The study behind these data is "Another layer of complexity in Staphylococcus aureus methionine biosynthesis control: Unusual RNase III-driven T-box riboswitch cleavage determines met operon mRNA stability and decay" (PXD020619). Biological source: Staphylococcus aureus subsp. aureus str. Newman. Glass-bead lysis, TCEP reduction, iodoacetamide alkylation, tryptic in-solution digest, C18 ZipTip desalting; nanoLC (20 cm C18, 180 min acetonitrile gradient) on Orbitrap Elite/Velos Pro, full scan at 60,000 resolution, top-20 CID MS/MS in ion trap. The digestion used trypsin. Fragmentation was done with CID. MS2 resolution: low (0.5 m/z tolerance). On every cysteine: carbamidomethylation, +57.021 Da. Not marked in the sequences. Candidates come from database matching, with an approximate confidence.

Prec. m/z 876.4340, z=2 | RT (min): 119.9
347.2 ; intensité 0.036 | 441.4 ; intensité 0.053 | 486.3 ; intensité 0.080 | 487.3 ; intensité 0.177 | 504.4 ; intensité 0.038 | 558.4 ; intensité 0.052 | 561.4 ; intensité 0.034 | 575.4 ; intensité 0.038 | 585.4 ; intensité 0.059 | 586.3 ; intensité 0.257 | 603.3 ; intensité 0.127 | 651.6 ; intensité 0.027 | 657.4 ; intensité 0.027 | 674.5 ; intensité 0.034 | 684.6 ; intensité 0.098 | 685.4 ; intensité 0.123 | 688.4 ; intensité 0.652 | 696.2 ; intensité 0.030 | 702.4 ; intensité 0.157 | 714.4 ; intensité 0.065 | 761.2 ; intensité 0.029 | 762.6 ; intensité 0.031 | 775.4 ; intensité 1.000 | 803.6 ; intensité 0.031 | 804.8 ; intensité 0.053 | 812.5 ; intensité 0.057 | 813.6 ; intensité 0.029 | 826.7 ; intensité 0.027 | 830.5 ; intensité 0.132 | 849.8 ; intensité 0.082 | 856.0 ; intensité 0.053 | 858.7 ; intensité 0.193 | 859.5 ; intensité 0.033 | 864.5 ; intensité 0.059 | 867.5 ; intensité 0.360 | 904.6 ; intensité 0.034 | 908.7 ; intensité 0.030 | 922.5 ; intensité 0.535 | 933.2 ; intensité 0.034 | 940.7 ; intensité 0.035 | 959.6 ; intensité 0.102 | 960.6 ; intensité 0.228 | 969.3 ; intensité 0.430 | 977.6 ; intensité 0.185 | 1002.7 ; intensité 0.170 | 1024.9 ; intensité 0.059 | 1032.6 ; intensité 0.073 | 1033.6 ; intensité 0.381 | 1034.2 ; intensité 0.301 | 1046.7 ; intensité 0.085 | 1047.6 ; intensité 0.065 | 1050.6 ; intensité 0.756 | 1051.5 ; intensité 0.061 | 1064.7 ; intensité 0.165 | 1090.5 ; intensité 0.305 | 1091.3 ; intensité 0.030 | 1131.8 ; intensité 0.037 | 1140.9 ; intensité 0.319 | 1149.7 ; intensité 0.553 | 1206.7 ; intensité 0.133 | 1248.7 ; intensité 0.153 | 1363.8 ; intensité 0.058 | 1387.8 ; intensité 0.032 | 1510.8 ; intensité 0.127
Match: QLFDVVQFSPEDATR
Estimated confidence: 99%
Modified residues: none
Precursor mass error: +0.5 ppm
Bonds covered: 9 of 14
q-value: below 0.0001
Organism: Staphylococcus aureus
Neutral mass: 1750.853 Da
Residues the ladder does not order: Q1-L2, P10-D12, A13-R15
Ions assigned: y3 347.2 | b4-H2O 486.3 | b4-NH3 487.3 | b4 504.4 | b5-H2O 585.4 | b5-NH3 586.3 | b5 603.3 | a6 674.5 | b6-H2O 684.6 | b6-NH3 685.4 | y6 688.4 | b6 702.4 | y7 775.4 | b7 830.5 | p-H2O++ 867.5 | y8-H2O 904.6 | y8 922.5 | b8-H2O 959.6 | b8-NH3 960.6 | b8 977.6 | y9-H2O 1032.6 | y9-NH3 1033.6 | b9-H2O 1046.7 | y9 1050.6 | y9 isotope 1051.5 | b9 1064.7 | y10 1149.7 | y11 1248.7 | y12 1363.8 | b12-H2O 1387.8 | y13 1510.8